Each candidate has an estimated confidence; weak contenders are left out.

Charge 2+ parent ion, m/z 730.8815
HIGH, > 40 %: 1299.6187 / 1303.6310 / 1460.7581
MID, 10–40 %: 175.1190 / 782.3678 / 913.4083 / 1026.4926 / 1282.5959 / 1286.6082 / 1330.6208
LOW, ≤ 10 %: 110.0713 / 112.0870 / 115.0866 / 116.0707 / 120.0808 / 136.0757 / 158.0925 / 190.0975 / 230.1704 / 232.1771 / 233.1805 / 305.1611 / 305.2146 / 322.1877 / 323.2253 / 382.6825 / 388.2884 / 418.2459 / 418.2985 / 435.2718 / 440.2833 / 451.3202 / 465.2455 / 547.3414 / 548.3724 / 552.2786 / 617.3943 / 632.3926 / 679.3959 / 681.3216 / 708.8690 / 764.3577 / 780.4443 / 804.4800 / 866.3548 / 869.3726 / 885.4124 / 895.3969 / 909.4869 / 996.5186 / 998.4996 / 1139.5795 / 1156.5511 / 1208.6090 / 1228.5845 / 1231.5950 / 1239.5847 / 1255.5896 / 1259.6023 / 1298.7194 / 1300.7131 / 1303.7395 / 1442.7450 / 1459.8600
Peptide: [TMTpro]-C[Carbamidomethyl]SETMLLFR - 99%
Formula: C57[13C]7H106N14[15N]2O18S2
Monoisotopic mass: 1459.7488 Da
Intensity explained: 36%
Cleavages seen: 8 of 8
Protein: Arginyl-tRNA--protein transferase 1 (Ate1, A0A8I6AL43)
Organism: Rattus norvegicus
Order not fixed by the main ion series: none
Explained peaks: 112.0870 immonium R-NH3; 120.0808 immonium F; 158.0925 y1-NH3; 175.1190 y1; 305.1611 y2-NH3; 305.2146 whole tag; 322.1877 y2; 418.2459 y3-NH3; 435.2718 y3; 465.2455 b1; 552.2786 b2; 679.3959 y5; 681.3216 b3; 764.3577 b4-H2O; 780.4443 y6; 782.3678 b4; 885.4124 a5; 895.3969 b5-H2O; 909.4869 y7; 913.4083 b5; 996.5186 y8; 998.4996 a6; 1026.4926 b6; 1139.5795 b7; 1460.7581 prec

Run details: Organism(s): Rattus norvegicus. Sample conditions: material: hippocampus; time: aged (70 weeks old at start); tmt mix: ethanol gavage and water gavage rats; fraction: 7. enzyme=trypsin. Instrument for these spectra: Q Exactive HF.